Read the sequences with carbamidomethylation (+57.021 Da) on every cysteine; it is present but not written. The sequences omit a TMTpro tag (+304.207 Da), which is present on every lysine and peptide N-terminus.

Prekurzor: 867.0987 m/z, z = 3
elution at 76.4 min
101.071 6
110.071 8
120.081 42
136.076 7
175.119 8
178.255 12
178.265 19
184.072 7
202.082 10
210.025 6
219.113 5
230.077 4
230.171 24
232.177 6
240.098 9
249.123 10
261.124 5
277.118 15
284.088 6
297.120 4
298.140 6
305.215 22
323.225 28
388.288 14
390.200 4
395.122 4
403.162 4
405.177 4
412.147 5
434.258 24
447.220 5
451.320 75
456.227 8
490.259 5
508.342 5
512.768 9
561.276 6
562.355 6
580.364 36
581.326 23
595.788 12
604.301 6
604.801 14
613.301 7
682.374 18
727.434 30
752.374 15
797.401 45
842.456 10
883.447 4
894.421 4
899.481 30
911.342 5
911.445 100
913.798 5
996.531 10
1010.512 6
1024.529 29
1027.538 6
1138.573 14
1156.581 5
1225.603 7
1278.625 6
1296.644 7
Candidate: EFTDNINSAFEQGDFEK
Estimated confidence: secure, 99%
Modifications: only the fixed ones; Share of listed intensity explained: 69%; Bonds covered: 16 of 16; Protein match: Iron-sulfur cluster co-chaperone protein HscB (Hscb, Q8K3A0); Location: 193-209; Precursor neutral mass: 2598.274 Da
Ion assignments:
imm. Q 101.071
imm. F 120.081
int NS-H2O 184.072
int NS 202.082
int AF 219.113
int DN 230.077
int FT 249.123
int FE 277.118
cleaved tag 305.215
int FEQ 405.177
b_1 434.258
y_1 451.320
y_2-H2O 562.355
y_2 580.364
b_2 581.326
b_3 682.374
y_3 727.434
b_4 797.401
y_4 842.456
a_5 883.447
b_5-NH3 894.421
y_5 899.481
b_5 911.445
a_6 996.531
y_6-NH3 1010.512
b_6 1024.529
y_6 1027.538
b_7 1138.573
y_7 1156.581
b_8 1225.603
b_9-H2O 1278.625
b_9 1296.644

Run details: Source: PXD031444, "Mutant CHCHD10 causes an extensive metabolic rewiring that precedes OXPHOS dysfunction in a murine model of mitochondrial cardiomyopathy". Source organism: Mus musculus. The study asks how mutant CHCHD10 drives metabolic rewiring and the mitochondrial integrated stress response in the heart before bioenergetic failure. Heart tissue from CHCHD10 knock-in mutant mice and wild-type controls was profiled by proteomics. Sample details: material: heart. Digestion protease: trypsin. How were the spectra acquired? On Orbitrap Fusion Lumos, using HCD.